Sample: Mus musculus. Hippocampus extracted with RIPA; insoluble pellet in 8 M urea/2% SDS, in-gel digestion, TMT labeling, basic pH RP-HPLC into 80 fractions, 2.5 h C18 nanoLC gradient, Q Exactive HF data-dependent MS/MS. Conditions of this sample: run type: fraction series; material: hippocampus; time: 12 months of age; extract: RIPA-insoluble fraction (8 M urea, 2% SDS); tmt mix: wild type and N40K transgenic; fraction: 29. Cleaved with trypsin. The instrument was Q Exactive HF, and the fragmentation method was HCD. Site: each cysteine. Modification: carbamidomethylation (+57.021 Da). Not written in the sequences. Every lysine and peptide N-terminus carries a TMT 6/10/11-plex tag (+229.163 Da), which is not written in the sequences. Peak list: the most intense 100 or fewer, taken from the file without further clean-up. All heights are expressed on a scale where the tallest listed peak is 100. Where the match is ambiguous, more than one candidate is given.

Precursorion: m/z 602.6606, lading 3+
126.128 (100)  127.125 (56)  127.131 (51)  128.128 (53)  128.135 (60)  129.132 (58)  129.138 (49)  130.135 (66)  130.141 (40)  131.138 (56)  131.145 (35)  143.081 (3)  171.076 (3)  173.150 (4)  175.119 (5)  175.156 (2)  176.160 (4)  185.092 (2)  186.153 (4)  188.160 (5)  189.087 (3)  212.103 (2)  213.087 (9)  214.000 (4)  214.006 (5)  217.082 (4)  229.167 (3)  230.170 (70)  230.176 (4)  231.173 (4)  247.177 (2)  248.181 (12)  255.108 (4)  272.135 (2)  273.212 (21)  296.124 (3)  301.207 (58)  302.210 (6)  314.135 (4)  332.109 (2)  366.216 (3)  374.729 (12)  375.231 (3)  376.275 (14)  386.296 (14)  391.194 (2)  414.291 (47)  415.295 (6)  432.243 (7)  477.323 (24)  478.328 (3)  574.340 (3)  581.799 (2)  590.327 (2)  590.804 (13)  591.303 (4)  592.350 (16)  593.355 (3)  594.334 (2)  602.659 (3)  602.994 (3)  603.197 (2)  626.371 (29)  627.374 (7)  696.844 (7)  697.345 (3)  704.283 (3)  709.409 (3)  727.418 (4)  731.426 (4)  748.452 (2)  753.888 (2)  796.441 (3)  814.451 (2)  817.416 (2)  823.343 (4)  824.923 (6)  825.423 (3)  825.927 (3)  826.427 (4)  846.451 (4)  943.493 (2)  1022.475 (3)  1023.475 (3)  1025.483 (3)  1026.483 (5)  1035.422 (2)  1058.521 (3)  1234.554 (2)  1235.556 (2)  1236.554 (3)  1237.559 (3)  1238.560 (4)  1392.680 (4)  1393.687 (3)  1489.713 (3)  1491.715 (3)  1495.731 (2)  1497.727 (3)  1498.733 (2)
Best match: ALPDTSEDRDTK, very high
Modified residues: only the fixed ones
Elemental formula: C70[13C]8H130N18[15N]2O28
Calculated mass: 1804.9573 Da
Mass error: +1.5 ppm
Matched intensity: 88%
Backbone bonds with an ion: 10 of 11
Taxon: Mus musculus
Ions assigned:
mz,ion
126.13,tag reporter
127.13,tag reporter
127.13,tag reporter
128.13,tag reporter
128.14,tag reporter
129.13,tag reporter
129.14,tag reporter
130.14,tag reporter
130.14,tag reporter
131.14,tag reporter
131.15,tag reporter
171.08,TS-H2O internal
185.09,PD-CO internal
189.09,TS internal
213.09,PD internal
217.08,DT internal
230.17,tag ion
231.17,tag ion 13C
272.14,DR internal
273.21,a1
296.12,PDT-H2O internal
301.21,b1
302.21,b1 13C
314.14,PDT internal
332.11,SED internal
366.22,y4-NH3^2
374.73,y4^2
375.23,y4^2 13C
376.28,y1
386.30,a2
414.29,b2
415.30,b2 13C
432.24,y5^2
477.32,y2
478.33,y2 13C
574.34,y3-H2O
581.80,y8-H2O^2
590.80,y8^2
591.30,y8^2 13C
592.35,y3
593.36,y3 13C
602.66,precursor^3
602.99,precursor^3 13C
626.37,b4
627.37,b4 13C
696.84,y10^2
697.35,y10^2 13C
709.41,b5-H2O
727.42,b5
731.43,y4-NH3
748.45,y4
796.44,b6-H2O
814.45,b6
846.45,y5-NH3
943.49,b7
1058.52,b8
1392.68,y10
1393.69,y10 13C